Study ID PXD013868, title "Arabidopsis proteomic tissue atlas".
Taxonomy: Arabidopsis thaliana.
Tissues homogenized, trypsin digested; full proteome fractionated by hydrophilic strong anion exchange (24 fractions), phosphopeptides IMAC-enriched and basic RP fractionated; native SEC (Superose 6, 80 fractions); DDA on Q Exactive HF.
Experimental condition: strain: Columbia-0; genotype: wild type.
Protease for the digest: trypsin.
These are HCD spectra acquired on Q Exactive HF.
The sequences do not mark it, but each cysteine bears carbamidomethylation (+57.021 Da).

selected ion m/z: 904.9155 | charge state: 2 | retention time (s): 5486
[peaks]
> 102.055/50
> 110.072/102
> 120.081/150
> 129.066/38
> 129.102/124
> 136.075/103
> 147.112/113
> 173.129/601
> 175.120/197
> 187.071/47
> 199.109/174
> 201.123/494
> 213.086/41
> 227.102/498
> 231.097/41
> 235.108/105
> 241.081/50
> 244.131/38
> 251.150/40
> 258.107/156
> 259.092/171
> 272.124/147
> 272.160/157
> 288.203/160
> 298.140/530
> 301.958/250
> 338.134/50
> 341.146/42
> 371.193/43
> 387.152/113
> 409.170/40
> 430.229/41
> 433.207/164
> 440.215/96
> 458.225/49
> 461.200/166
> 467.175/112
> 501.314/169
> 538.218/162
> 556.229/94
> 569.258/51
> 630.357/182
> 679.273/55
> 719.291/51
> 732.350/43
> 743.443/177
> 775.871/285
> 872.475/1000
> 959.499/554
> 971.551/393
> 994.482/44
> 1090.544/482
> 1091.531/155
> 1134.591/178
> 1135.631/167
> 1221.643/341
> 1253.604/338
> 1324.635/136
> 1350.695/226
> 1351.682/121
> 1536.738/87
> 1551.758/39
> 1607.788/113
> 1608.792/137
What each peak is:
mz,ion
102.055,a1
136.075,Y immonium
175.120,y1
231.097,a2
241.081,b2-H2O
259.092,b2
288.203,y2
298.140,int PEA
338.134,b3-H2O
467.175,b4-H2O
538.218,b5-H2O
556.229,b5
679.273,int PEAYMS
719.291,b6
775.871,y14 2+
872.475,y8
959.499,y9
1090.544,y10
1253.604,y11
1324.635,y12
First choice: EEPEAYMSPAMDAVLR
Chance of being right: 0.99
Modified residues: none; Formula: C77H121N19O27S2; Mass error: +2.4 ppm; Matched intensity: 41%; Cleavages seen: 8 of 15; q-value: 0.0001; Order not fixed by the main ion series: P3-E4, P9-V14
Another precursor seems to contribute: TVAGEESYVELENVIR/2 at m/z 904.46, with b2 201.123, b3 272.160, b5 458.225, y4 501.314, y5 630.357, y6 743.443, y8 971.551, y10 1221.643, y11 1350.695, y14 1607.788